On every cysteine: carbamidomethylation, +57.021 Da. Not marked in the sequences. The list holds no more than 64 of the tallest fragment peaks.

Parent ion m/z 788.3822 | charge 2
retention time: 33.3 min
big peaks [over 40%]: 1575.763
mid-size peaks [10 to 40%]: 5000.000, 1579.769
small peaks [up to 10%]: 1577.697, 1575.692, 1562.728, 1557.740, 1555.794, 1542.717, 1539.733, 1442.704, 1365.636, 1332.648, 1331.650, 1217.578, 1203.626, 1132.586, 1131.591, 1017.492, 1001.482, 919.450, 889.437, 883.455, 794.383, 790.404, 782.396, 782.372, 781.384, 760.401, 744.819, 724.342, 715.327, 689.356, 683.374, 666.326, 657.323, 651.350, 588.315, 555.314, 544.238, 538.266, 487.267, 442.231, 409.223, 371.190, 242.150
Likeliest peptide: KDNGELHMIEAYR
Posterior probability: 0.90
Explained intensity: 52%
Ion assignments:
1575.763: p
1332.648: y11
724.342: y12²⁺
782.396: y6
919.450: y7
657.323: b6
651.350: y5
794.383: b7
544.238: b5
715.327: y12-H2O²⁺
409.223: y3
538.266: y4

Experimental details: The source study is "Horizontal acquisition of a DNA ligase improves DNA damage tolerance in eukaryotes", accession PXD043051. The analysed material came from Adineta vaga. The sample: material: whole animal soluble protein extract. The sample was digested using trypsin. What were the spectra measured on? timsTOF Pro.